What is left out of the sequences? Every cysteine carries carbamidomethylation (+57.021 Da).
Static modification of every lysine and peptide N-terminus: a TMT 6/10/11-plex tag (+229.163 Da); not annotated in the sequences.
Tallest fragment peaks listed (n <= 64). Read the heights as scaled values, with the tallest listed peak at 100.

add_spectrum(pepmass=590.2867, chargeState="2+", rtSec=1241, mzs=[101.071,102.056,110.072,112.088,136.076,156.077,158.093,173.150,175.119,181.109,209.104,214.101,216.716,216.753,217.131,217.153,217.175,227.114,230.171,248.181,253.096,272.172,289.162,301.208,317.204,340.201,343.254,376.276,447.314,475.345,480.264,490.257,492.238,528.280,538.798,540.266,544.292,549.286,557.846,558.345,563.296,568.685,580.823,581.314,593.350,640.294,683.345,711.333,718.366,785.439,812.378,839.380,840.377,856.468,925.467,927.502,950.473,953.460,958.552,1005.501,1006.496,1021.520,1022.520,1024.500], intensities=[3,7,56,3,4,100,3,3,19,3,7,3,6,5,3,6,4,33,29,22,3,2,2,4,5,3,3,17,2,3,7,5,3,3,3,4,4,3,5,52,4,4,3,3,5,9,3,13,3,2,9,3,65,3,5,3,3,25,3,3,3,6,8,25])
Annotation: 156.077 = y1 +H, 227.114 = y2 +A, 340.201 = y3 +I, 317.204 = b1 +S, 480.264 = b2 +Y, 640.294 = b3 +C, 711.333 = b4 +A, 840.377 = b5 +E, 953.460 = b6 +I, 1024.500 = b7 +A, 209.104 = y2-H2O, 1006.496 = b7-H2O, 812.378 = a5, 925.467 = a6, 102.056 = imm(E), 110.072 = imm(H), 136.076 = imm(Y), 230.171 = intact tag
Best hit: SYCAEIAH
Estimated confidence: 0.99
PTMs: only the fixed ones; Calculated mass: 1178.5593 Da; Precursor error: -0.4 ppm; Share of listed intensity explained: 61%; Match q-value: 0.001; Cleavage: one end was not made by the enzyme; Residues whose order the peaks leave open: none

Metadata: This sample is of Rattus norvegicus origin. Recorded for this sample: material: adenohypophysis; multiplexed conditions: negative control and GnRH (gonadorelin) treated. Enzyme: trypsin. The fragmentation method was HCD, and the measurements were made on Q Exactive HF.